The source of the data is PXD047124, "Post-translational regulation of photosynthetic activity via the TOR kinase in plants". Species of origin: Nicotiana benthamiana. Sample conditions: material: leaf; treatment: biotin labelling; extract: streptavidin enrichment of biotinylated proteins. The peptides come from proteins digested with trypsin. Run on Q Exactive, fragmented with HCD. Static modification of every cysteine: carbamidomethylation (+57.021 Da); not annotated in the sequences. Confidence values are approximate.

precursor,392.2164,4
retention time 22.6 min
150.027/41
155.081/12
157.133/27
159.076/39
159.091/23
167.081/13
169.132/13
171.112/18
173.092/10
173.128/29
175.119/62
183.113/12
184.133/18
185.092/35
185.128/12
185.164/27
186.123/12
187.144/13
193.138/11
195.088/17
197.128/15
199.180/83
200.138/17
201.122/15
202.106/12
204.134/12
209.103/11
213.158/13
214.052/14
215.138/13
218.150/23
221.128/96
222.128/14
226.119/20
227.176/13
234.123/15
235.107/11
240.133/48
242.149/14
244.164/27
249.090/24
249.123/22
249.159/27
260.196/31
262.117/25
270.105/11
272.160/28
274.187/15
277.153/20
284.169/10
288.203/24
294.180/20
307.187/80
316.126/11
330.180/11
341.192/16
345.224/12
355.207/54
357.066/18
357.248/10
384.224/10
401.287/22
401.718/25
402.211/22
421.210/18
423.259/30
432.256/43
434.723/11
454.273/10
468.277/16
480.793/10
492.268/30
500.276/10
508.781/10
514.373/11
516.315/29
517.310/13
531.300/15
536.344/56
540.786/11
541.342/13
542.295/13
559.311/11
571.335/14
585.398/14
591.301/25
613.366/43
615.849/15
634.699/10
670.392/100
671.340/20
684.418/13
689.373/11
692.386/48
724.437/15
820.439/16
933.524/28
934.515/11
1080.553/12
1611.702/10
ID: SALITM(ox)LQSLHHAK
Confidence in the match: almost certain, 99%
Calculated mass: 1564.8395 Da; Precursor mass error: -1.9 ppm; Share of listed intensity explained: 20%; Cleavages seen: 10 of 13; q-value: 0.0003; Stretches of unproven order: S1-A2, S9-L10, A13-K14
Fragment ions: y3 355.207, y6 692.386, b2 159.076, y4 492.268, b3 272.160, y8 933.524, a3 244.164, y10++ 591.301, y7-H2O++ 401.718, y2 218.150, y7-NH3++ 402.211, y2-H2O 200.138, y7 820.439, b5-H2O 468.277, y2-NH3 201.122, y9 1080.553, y10-CH4SO++ 559.311, y9++ 540.786, y9-CH4SO++ 508.781